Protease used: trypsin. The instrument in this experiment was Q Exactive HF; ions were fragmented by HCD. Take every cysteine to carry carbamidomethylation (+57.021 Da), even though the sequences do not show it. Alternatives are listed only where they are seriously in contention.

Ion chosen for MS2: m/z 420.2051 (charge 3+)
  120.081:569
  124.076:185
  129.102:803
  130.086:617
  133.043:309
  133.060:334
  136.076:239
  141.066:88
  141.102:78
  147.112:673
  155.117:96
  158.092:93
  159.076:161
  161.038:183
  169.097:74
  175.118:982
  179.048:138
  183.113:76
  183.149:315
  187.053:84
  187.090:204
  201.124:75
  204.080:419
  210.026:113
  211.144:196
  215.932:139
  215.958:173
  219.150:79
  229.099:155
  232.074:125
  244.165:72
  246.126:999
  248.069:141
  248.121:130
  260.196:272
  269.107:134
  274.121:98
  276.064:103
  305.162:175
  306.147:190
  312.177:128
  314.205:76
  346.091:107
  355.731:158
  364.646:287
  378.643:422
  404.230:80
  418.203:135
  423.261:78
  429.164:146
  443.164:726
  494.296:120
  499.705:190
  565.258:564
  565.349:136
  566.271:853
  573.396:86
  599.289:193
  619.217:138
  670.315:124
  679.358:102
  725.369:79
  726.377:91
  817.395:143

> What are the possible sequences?
1) CAPLFAGTEHR 99%

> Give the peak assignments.
120.081 = F immonium; 133.043 = a1; 158.092 = y1-17; 175.118 = y1; 204.080 = a2; 232.074 = b2; 312.177 = y2; 599.289 = y5; 817.395 = y7

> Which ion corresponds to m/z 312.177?
m/z: 312.177 | Ion: y2 | Description: the last 2 residues (HR), charge 1+

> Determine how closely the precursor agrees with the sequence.
The m/z should be 420.2048 in theory, so the error is +0.8 ppm.